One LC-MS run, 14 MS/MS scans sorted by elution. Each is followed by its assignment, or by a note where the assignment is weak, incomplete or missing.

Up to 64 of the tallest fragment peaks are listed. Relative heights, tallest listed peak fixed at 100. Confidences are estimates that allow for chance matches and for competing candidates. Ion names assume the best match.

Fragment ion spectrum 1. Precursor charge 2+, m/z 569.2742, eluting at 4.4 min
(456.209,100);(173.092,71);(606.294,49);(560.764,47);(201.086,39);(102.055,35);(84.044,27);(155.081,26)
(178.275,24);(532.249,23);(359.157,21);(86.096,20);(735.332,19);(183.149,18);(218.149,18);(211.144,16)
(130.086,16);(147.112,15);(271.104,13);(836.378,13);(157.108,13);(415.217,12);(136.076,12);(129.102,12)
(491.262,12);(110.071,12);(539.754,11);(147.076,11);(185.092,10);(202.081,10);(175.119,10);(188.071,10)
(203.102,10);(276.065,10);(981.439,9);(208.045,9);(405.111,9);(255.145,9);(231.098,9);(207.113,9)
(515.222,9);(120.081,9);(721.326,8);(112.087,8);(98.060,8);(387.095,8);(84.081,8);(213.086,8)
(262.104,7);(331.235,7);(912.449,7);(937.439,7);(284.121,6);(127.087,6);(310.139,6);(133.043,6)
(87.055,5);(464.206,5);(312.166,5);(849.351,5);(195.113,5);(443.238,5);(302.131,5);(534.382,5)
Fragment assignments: 175.119 is y1 | 443.238 is y4 | 606.294 is y5 | 721.326 is y6 | 981.439 is y8 | 532.249 is b4 | 157.108 is y1-H2O | 255.145 is y2-NH3 | 312.166 is y3-NH3 | 515.222 is b4-NH3 | 849.351 is b7-NH3 | 560.764 is precursor-NH3++ | 87.055 is immonium N | 112.087 is immonium R-NH3 | 136.076 is immonium Y
Best hit: RPYDYNGPR
Match probability: 99%
Lower-ranked matches: -
Chemical formula: C50H72N16O15
Calculated mass: 1136.5363 Da
Share of listed intensity explained: 22%
Neutral mass: 1136.534 Da

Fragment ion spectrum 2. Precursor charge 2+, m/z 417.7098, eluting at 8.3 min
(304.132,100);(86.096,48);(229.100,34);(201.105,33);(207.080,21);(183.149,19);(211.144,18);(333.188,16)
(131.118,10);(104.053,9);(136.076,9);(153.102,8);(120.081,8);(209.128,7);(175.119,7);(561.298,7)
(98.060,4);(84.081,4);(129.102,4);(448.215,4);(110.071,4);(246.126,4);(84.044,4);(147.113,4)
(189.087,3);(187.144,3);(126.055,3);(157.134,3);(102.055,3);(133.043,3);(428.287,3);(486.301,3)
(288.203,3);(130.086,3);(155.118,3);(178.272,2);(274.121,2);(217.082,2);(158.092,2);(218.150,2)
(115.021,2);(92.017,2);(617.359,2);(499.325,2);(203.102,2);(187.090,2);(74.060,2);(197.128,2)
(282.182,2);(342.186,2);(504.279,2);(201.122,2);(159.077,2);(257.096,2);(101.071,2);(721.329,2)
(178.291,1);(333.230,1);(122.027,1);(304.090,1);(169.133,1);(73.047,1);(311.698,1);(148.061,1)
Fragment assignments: 175.119 is y1 | 333.188 is y3 | 448.215 is y4 | 561.298 is y5 | 721.329 is y6 | 274.121 is b2 | 158.092 is y1-NH3 | 246.126 is a2 | 74.060 is immonium T | 86.096 is immonium L/I | 133.043 is immonium C(cam)
Best hit: LC(cam)LDGTR
Match probability: 80%
Lower-ranked matches: something else 20%
Neutral mass: 833.405 Da

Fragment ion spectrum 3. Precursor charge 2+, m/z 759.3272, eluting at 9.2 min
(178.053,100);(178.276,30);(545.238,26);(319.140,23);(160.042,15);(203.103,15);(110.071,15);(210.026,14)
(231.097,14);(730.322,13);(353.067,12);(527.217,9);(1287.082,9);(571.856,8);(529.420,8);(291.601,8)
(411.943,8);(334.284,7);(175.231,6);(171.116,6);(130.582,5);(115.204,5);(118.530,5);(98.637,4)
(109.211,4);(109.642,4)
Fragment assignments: 319.140 is y2 | 545.238 is y4 | 730.322 is y6 | 231.097 is b2 | 527.217 is y4-H2O | 203.103 is a2 | 110.071 is immonium H
Best hit: TESNQEVANPEHY
Match probability: 90%
Lower-ranked matches: -
Chemical formula: C63H92N18O26
Calculated mass: 1516.6430 Da
Share of listed intensity explained: 31%
Neutral mass: 1516.640 Da

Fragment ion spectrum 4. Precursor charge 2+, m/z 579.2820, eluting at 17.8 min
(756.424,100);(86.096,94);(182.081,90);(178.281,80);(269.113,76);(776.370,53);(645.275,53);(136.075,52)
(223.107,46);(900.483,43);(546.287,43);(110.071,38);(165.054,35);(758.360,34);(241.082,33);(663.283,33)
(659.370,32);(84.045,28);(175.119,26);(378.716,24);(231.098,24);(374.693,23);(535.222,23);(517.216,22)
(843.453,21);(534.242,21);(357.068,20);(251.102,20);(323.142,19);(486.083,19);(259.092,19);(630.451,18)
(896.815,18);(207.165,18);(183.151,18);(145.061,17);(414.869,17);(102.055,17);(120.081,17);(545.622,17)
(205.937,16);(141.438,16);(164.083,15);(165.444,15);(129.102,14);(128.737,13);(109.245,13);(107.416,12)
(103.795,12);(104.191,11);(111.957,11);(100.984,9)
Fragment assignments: 182.081 is y1 | 269.113 is y2 | 535.222 is b5 | 663.283 is b6 | 776.370 is b7 | 251.102 is y2-H2O | 517.216 is b5-H2O | 645.275 is b6-H2O | 323.142 is b6-H2O++ | 758.360 is b7-H2O | 102.055 is a1 | 84.045 is immonium E-H2O | 86.096 is immonium L/I | 110.071 is immonium H | 136.075 is immonium Y
Best hit: EGPNHQLISY
Match probability: 99%
Lower-ranked matches: -
Chemical formula: C51H76N14O17
Calculated mass: 1156.5513 Da
Share of listed intensity explained: 42%
Neutral mass: 1156.549 Da

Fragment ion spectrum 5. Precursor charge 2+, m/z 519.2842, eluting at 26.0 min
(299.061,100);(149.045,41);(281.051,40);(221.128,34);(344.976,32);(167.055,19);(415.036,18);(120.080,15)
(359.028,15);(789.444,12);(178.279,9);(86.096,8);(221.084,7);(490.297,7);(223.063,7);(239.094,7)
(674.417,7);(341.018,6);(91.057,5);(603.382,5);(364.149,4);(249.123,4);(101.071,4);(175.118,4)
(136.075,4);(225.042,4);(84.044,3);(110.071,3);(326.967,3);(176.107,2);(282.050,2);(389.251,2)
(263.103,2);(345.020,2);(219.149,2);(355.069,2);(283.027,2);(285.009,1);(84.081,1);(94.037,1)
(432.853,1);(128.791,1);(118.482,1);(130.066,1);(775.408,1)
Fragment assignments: 175.118 is y1 | 389.251 is y3 | 490.297 is y4 | 603.382 is y5 | 674.417 is y6 | 789.444 is y7 | 249.123 is b2 | 364.149 is b3 | 221.128 is a2 | 86.096 is immonium L/I | 120.080 is immonium F
Best hit: TFDAITTIR
Match probability: 90%
Lower-ranked matches: -
Chemical formula: C46H76N12O15
Calculated mass: 1036.5553 Da
Share of listed intensity explained: 23%
Neutral mass: 1036.554 Da

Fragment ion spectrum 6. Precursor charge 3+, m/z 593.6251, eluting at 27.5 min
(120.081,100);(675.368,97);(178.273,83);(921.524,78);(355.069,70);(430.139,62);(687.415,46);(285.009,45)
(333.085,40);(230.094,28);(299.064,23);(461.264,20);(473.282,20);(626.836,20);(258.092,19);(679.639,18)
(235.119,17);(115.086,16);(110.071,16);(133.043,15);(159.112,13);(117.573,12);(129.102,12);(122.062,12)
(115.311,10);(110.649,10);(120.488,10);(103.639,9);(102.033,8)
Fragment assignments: 473.282 is y4 | 687.415 is y6 | 921.524 is y8 | 461.264 is y8++ | 626.836 is y11++ | 675.368 is y12++ | 258.092 is b2 | 430.139 is b4 | 230.094 is a2 | 235.119 is internal PH | 333.085 is internal C(cam)GD | 110.071 is immonium H | 120.081 is immonium F | 133.043 is immonium C(cam)
Best hit: PC(cam)GDPPSFPHTILQGR
Match probability: 90%
Lower-ranked matches: -
Chemical formula: C78H119N23O23S
Calculated mass: 1777.8570 Da
Share of listed intensity explained: 62%
Neutral mass: 1777.853 Da

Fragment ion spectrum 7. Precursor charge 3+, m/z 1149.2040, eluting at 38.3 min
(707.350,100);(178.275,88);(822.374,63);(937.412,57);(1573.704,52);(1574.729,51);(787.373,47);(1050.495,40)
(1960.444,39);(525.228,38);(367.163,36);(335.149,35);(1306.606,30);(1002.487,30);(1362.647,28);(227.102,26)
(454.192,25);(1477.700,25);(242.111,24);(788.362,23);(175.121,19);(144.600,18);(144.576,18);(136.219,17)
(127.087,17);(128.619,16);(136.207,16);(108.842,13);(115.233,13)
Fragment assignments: 175.121 is y1 | 335.149 is y2 | 707.350 is y6 | 822.374 is y7 | 937.412 is y8 | 1050.495 is y9 | 1362.647 is y13 | 1573.704 is y16 | 787.373 is y16++ | 227.102 is internal PE
Best hit: ASPSGSTSSGLEVVAPEGTSAPGGGPGTLDDSATIC(cam)R
Match probability: 60%
Lower-ranked matches: something else 40%
Neutral mass: 3444.590 Da

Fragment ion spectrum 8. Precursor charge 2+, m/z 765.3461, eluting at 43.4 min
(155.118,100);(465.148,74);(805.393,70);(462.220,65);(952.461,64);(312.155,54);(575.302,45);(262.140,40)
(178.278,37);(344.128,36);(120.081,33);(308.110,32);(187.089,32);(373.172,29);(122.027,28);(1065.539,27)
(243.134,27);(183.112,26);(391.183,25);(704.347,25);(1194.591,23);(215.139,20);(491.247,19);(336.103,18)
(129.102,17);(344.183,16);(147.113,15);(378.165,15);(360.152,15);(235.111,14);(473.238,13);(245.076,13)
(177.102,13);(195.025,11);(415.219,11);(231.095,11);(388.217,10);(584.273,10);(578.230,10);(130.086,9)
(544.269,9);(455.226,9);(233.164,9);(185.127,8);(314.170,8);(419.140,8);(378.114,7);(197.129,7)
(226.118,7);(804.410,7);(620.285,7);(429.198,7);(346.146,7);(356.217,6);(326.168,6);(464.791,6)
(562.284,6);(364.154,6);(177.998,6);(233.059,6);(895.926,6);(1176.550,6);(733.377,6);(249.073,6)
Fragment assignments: 147.113 is y1 | 262.140 is y2 | 391.183 is y3 | 462.220 is y4 | 575.302 is y5 | 704.347 is y6 | 805.393 is y7 | 952.461 is y8 | 1065.539 is y9 | 1194.591 is y10 | 336.103 is b2 | 465.148 is b3 | 578.230 is b4 | 129.102 is y1-H2O | 130.086 is y1-NH3 | 373.172 is y3-H2O | 195.025 is a1 | 308.110 is a2 | 185.127 is internal LA | 215.139 is internal LE-CO | 231.095 is internal TE | 243.134 is internal LE | 245.076 is internal ED | 314.170 is internal ELA | 326.168 is internal TEL-H2O | 344.183 is internal TEL | 356.217 is internal LEL | 360.152 is internal FTE-H2O | 378.165 is internal FTE | 415.219 is internal TELA | 429.198 is internal LAED | 491.247 is internal ELFT | 120.081 is immonium F
Best hit: C(cys)LELFTELAEDK
Match probability: 85%
Lower-ranked matches: something else 15%
Chemical formula: C65H104N14O24S2
Calculated mass: 1528.6789 Da
Share of listed intensity explained: 62%
Neutral mass: 1528.678 Da

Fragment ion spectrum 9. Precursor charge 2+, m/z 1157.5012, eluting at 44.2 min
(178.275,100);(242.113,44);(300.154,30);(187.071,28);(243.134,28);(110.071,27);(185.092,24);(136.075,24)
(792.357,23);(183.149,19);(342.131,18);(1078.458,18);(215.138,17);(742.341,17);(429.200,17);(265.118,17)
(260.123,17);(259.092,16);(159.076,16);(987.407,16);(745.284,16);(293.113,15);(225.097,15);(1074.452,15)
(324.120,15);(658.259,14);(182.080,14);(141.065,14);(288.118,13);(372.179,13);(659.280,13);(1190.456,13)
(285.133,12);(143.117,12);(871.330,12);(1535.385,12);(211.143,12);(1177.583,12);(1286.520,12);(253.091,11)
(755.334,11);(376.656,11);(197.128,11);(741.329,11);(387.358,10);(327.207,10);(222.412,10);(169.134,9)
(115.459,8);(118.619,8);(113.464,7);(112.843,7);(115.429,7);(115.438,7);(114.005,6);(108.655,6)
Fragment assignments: 182.080 is y1 | 792.357 is y7 | 1078.458 is y10 | 187.071 is b2 | 300.154 is b3 | 429.200 is b4 | 659.280 is b6 | 159.076 is a2 | 372.179 is internal EIE | 110.071 is immonium H | 136.075 is immonium Y
Best hit: GEIEETITESFGNDHSTLDGY
Match probability: 85%
Lower-ranked matches: something else 15%
Chemical formula: C98H144N24O41
Calculated mass: 2312.9921 Da
Share of listed intensity explained: 24%
Neutral mass: 2312.988 Da

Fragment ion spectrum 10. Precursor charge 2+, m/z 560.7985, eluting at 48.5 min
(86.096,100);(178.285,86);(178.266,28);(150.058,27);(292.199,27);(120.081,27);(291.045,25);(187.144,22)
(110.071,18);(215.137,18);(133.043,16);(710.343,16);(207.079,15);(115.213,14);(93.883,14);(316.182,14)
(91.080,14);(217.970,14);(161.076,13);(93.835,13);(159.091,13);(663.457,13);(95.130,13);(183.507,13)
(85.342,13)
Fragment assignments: 150.058 is y1 | 207.079 is y2 | 215.137 is b2 | 316.182 is b3 | 187.144 is a2 | 86.096 is immonium L/I
Best hit: TLTIVDTGIGM
Match probability: 30%
Lower-ranked matches: TLTLVDTGIGM 30%; something else 40%
I/L variants: identical fragment masses.
Neutral mass: 1119.582 Da

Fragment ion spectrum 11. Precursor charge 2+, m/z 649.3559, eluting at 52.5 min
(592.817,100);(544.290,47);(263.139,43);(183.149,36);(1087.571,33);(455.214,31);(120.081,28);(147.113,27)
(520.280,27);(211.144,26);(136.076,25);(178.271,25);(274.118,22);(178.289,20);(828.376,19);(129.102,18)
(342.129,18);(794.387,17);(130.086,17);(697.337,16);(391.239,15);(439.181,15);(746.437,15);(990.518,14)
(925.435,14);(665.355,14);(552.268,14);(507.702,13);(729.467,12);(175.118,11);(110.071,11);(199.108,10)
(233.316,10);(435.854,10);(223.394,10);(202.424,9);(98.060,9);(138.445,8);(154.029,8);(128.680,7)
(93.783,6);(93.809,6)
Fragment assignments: 147.113 is y1 | 391.239 is y3 | 520.280 is y4 | 990.518 is y8 | 1087.571 is y9 | 544.290 is y9++ | 592.817 is y10++ | 211.144 is b2 | 552.268 is b5 | 665.355 is b6 | 129.102 is y1-H2O | 130.086 is y1-NH3 | 183.149 is a2 | 342.129 is internal PED | 439.181 is internal PPED | 455.214 is internal PEDL | 697.337 is internal PEDLIE
Best hit: IPPEDLIEMLK
Match probability: 99%
Lower-ranked matches: -
Chemical formula: C59H100N12O18S
Calculated mass: 1296.6999 Da
Share of listed intensity explained: 56%
Neutral mass: 1296.697 Da

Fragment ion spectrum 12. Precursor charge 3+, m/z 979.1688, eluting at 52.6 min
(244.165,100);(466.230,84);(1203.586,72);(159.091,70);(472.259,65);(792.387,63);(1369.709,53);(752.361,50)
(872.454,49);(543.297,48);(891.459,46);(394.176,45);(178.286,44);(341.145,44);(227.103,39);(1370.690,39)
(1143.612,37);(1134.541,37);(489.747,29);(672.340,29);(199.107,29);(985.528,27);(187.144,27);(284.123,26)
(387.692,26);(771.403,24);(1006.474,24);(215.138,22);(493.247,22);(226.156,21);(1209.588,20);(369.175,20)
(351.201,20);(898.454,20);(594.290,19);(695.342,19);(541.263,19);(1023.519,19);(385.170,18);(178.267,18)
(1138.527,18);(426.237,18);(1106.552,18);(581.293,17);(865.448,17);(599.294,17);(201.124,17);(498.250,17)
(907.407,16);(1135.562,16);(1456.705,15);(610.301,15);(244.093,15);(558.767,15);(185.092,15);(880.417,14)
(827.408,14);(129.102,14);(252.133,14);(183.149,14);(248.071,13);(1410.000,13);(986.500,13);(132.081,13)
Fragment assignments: 244.165 is y2 | 472.259 is y4 | 543.297 is y5 | 672.340 is y6 | 771.403 is y7 | 872.454 is y8 | 985.528 is y9 | 1143.612 is y11 | 1369.709 is y13 | 215.138 is b2 | 129.102 is y1-H2O | 226.156 is y2-H2O | 187.144 is a2 | 252.133 is internal PPG | 284.123 is internal PEG | 351.201 is internal PPGV | 369.175 is internal PGVD | 385.170 is internal PEGT | 426.237 is internal PTQV | 466.230 is internal PPGVD
Best hit: TLPPGVDPTQVSSSLSPEGTLTVEAPMPK
Match probability: 90%
Lower-ranked matches: -
Chemical formula: C128H211N31O45S
Calculated mass: 2934.4896 Da
Share of listed intensity explained: 39%
Neutral mass: 2934.485 Da

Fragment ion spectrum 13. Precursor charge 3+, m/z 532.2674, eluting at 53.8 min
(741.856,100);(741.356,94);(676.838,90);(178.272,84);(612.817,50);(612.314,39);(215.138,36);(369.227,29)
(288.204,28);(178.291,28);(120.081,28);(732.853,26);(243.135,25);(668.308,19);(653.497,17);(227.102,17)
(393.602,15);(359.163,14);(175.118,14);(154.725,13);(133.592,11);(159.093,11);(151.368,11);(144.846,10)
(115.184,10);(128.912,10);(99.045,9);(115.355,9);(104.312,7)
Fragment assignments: 175.118 is y1 | 369.227 is y3 | 612.314 is y10++ | 676.838 is y11++ | 741.356 is y12++ | 243.135 is b2 | 732.853 is y12-NH3++ | 215.138 is a2 | 120.081 is immonium F | 612.817 is y10++ iso1 | 741.856 is y12++ iso1
Best hit: IEEFLEAVLC(cam)PPR, carrying a sodium ion in place of a proton (+21.982 Da) at an undetermined site
Match probability: 25%
Lower-ranked matches: IEFAEQINKM(ox)EAR 10%; something else 65%
The evidence is split between these peptides.
Neutral mass: 1593.780 Da

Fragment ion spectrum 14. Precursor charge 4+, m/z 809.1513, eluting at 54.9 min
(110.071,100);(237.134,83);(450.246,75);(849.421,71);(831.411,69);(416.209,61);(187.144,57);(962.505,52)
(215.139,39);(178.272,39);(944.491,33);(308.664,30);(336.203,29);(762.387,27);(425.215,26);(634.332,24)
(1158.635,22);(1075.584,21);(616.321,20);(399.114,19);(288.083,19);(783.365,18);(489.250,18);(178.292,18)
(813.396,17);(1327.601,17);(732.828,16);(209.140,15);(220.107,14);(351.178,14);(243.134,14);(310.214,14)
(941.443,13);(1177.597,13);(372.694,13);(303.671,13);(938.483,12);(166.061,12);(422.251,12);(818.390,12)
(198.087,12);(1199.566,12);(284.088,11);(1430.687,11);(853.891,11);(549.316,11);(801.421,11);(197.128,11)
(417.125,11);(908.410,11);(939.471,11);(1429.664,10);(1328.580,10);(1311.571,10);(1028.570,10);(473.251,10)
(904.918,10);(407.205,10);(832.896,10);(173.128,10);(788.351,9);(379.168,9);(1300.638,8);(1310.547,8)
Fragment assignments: 489.250 is y4 | 801.421 is y7 | 938.483 is y8 | 1300.638 is y11 | 908.410 is y16++ | 237.134 is b2 | 336.203 is b3 | 450.246 is b4 | 634.332 is b6 | 762.387 is b7 | 849.421 is b8 | 425.215 is b8++ | 962.505 is b9 | 1075.584 is b10 | 813.396 is y14-H2O++ | 616.321 is b6-H2O | 308.664 is b6-H2O++ | 372.694 is b7-H2O++ | 831.411 is b8-H2O | 416.209 is b8-H2O++ | 944.491 is b9-H2O | 1158.635 is b11-H2O | 209.140 is a2 | 422.251 is a4 | 187.144 is internal LT-CO | 197.128 is internal LT-H2O | 215.139 is internal LT | 243.134 is internal LE | 288.083 is internal GDD | 351.178 is internal HVN | 417.125 is internal EGDD | 110.071 is immonium H
Best hit: VHVNPSQSLLTLEGDDVETFNHALQHVAY
Match probability: 99%
Lower-ranked matches: -
Chemical formula: C143H217N39O47
Calculated mass: 3232.5789 Da
Share of listed intensity explained: 71%
Neutral mass: 3232.576 Da

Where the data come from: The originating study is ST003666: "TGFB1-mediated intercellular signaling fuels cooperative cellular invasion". The origin of the sample is Homo sapiens. Sample conditions: material: conditioned medium; strain: leader subpopulation. For digestion, trypsin was used. Setup: Thermo Orbitrap Fusion Lumos Tribrid, HCD.